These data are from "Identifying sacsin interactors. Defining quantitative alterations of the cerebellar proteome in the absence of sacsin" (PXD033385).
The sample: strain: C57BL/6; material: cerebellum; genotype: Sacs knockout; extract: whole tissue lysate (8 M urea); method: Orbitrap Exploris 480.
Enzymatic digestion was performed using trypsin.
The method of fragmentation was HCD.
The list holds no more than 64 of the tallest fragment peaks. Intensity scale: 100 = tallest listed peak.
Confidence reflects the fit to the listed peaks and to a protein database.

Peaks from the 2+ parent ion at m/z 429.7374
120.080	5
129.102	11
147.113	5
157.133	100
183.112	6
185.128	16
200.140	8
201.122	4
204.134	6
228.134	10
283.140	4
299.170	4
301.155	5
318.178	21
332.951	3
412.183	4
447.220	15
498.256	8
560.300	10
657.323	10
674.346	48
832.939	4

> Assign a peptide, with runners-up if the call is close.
{"AINIENGK": "high"}

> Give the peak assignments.
| m/z | ion |
|---|---|
| 157.133 | a2 |
| 674.346 | y6 |
| 318.178 | y3 |
| 185.128 | b2 |
| 447.220 | y4 |
| 129.102 | y1-H2O |
| 228.134 | internal-IN |
| 657.323 | y6-NH3 |
| 560.300 | y5 |
| 200.140 | internal-IN-CO |
| 204.134 | y2 |
| 147.113 | y1 |
| 299.170 | b3 |

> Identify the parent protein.
Aconitate hydratase, mitochondrial (ACO2, Q99798, Homo sapiens), residues 621 to 628 (not unique: other genes encoding it, 1).